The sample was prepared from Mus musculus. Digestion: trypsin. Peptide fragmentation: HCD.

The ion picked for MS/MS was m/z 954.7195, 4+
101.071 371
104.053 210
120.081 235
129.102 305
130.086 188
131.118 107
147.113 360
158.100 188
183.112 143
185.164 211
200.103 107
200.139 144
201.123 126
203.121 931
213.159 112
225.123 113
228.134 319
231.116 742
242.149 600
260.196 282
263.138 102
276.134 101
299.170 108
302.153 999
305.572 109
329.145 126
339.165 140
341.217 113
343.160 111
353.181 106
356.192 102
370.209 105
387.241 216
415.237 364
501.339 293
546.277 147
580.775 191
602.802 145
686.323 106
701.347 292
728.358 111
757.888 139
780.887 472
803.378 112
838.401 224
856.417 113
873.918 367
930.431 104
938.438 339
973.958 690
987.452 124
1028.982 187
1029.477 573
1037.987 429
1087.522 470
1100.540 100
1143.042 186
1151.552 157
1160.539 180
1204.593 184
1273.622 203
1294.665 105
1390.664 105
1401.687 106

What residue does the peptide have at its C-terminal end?
That is lysine (K).

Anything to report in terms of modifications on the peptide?
No, none.

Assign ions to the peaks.
101.071 immonium Q, 104.053 immonium M, 129.102 y1-H2O, 130.086 y1-NH3, 147.113 y1, 200.103 internal QA, 200.139 internal QV-CO, 203.121 a2, 228.134 internal QV, 231.116 b2, 242.149 internal LQ, 260.196 y2, 299.170 internal VQA, 302.153 b3, 329.145 internal QAE, 341.217 internal LQV, 343.160 internal NDL, 356.192 internal QVQ, 370.209 internal QLQ, 387.241 a4, 415.237 b4, 501.339 y4, 546.277 b5, 580.775 b10++, 602.802 y10++, 701.347 b12++, 757.888 b13++, 780.887 y14++, 803.378 b7, 838.401 y15++, 873.918 y16++, 938.438 y17++, 973.958 y18++, 1028.982 y19-H2O++, 1029.477 y19-NH3++, 1037.987 y19++, 1087.522 y20++, 1143.042 y21-NH3++, 1151.552 y21++, 1160.539 b10, 1204.593 y10, 1273.622 b11, 1390.664 y12, 1401.687 b12

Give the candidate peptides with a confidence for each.
MVALMQEKNDLQLQVQAEADGLADAEERCDQLIK
Match confidence: very high, 99%
Other contenders: none found